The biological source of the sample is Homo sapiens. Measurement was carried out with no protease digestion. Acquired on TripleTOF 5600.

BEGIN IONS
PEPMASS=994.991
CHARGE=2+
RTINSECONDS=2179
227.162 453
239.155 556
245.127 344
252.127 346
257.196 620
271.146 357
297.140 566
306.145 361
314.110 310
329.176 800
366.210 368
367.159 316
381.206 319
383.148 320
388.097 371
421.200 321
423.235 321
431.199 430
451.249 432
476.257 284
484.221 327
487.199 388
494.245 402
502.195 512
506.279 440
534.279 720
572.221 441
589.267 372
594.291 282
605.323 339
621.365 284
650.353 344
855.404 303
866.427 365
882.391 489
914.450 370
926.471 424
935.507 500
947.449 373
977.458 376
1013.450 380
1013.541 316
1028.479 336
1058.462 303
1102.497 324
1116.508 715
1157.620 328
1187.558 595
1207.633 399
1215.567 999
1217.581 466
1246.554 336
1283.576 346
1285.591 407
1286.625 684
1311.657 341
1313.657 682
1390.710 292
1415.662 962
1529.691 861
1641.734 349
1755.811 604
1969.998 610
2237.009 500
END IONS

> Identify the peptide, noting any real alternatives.
LPWHAGTYSCVAENILGTG (0.99)

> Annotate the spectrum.
534.279 b(4)
605.323 b(5)
926.471 b(8)
1013.450 b(9)
1116.508 b(10)
1215.567 b(11)
1286.625 b(12)
1415.662 b(13)
1529.691 b(14)
1755.811 b(16)
329.176 y(4)-H2O
1187.558 a(11)
421.200 internal PWH

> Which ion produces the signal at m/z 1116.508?
That's b(10) at m/z 1116.508, in other words the first 10 residues (LPWHAGTYSC), charge 1+.

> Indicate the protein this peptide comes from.
B-cell receptor CD22 (CD22, P20273), residues 387 to 405.

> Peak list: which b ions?
b4, b5, b8, b9, b10, b11, b12, b13, b14 and b16.

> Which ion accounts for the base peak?
Ion b(11) is the peak at m/z 1215.567: the first 11 residues (LPWHAGTYSCV), charge 1+.